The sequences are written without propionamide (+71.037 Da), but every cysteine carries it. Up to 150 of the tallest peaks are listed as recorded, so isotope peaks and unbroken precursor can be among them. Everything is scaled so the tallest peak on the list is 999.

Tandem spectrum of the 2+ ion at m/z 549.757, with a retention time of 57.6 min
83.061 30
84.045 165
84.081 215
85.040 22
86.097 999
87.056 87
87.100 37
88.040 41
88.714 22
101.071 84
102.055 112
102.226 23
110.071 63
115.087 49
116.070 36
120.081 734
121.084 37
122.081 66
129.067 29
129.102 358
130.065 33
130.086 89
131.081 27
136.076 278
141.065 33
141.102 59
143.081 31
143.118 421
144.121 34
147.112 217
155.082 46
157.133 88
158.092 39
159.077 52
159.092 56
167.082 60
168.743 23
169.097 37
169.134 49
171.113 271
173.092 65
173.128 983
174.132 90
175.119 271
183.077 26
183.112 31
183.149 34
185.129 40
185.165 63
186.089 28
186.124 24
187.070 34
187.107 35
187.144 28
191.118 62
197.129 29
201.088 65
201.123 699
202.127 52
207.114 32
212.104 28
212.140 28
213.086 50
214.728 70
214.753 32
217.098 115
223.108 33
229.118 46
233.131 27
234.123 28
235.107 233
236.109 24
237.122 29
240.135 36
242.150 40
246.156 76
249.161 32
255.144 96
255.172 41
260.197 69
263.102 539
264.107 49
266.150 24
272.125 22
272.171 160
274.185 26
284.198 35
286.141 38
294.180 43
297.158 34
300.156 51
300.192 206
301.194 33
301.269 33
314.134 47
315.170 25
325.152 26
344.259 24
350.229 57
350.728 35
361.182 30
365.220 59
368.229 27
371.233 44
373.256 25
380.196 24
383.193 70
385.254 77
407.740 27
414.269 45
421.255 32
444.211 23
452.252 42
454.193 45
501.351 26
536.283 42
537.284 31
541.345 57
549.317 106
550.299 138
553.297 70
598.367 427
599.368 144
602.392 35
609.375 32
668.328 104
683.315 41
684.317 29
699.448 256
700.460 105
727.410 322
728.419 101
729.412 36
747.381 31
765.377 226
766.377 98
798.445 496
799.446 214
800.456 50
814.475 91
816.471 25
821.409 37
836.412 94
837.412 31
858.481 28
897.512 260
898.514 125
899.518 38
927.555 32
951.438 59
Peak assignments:
- y1, 147.11
- y2, 294.18
- y3, 365.22
- y4, 452.25
- y5, 553.30
- y6, 668.33
- y7, 765.38
- y7^2+, 383.19
- y8, 836.41
- y9, 951.44
- b2, 263.10
- y1-18, 129.10
- y1-17, 130.09
- a2, 235.11
- internal PDT, 314.13
- K-17 immonium, 84.08
- D immonium, 88.04
- F immonium, 120.08
- F immonium M+1, 121.08
- a2 M+1, 236.11
- b2 M+1, 264.11
- y7 M+1, 766.38
- y8 M+1, 837.41
Putative IDs:
- FDAPDTSAFK (very strong, 99%)
Modifications: none
Calculated monoisotopic mass: 1097.5029 Da
Intensity explained: 23%
Bond coverage: 9 of 9
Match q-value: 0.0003

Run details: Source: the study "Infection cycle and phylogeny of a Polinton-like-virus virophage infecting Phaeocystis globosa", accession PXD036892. Sample details: method: Q Exactive HF. Proteins were subjected to digestion with trypsin. Fragmentation used: HCD.